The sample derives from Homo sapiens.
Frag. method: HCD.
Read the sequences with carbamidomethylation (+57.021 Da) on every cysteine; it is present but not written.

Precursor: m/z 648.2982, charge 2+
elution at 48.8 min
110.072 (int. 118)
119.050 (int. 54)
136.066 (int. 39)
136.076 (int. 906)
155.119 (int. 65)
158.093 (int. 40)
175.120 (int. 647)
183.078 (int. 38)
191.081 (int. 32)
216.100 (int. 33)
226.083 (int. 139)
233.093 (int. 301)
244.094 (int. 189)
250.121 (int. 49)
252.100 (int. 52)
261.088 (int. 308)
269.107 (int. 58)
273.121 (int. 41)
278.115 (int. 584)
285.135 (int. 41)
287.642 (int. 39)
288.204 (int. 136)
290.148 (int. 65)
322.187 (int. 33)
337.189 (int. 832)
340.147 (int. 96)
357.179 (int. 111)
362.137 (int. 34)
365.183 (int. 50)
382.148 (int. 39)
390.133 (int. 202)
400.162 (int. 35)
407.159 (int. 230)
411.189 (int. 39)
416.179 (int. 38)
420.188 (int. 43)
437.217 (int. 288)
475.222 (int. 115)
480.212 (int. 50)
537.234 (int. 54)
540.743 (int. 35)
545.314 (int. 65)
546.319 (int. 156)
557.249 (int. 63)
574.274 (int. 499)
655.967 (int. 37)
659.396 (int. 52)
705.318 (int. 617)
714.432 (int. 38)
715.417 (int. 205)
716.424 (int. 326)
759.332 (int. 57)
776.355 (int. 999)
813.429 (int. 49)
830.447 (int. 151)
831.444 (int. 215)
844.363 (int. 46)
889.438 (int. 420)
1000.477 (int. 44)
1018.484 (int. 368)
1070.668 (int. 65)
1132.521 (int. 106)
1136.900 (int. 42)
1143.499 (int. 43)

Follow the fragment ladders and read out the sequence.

Since the precursor at m/z 648.2982 has charge 2+, its neutral mass is 1294.582 Da.

y fragments, read from the C-terminus, starting with one water and one proton (19.018):
y1 175.120: +156.102 = R
y2 290.148: +115.028 = D
y3 437.217: +147.069 = F
y4 574.274: +137.057 = H
y5 705.318: +131.044 = M
y6 776.355: +71.037 = A
y7 889.438: +113.083 = L/I
y8 1018.484: +129.046 = E
y9 1132.521: +114.037 = N
Beyond the last y ion, up to the whole peptide (MH+): 163.07 = Y

b series, reading in from the N-terminus, initial value a proton (1.007):
b2 278.115: +277.108 = a gap that may be N + Y (this step gives no order)
b3 407.159: +129.044 = E

The matching sequence is YNELAMHFDR, which has a calculated mass of 1294.576 Da. These steps cannot tell L from I.

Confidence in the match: 99%
Annotated peaks: immonium H = 110.072 | immonium Y = 136.076 | y1-NH3 = 158.093 | y1 = 175.120 | internal-NE-CO = 216.100 | internal-NE-H2O = 226.083 | internal-NE = 244.094 | a2 = 250.121 | b2-NH3 = 261.088 | internal-MH = 269.107 | y2-NH3 = 273.121 | b2 = 278.115 | internal-HF = 285.135 | y2 = 290.148 | internal-AMH = 340.147 | internal-NEL = 357.179 | b3-NH3 = 390.133 | internal-HFD = 400.162 | b3 = 407.159 | internal-MHF = 416.179 | y3-NH3 = 420.188 | y3 = 437.217 | y4-NH3 = 557.249 | y4 = 574.274 | y5 = 705.318 | y6-NH3 = 759.332 | y6 = 776.355 | y7 = 889.438 | y8-H2O = 1000.477 | y8 = 1018.484 | y9 = 1132.521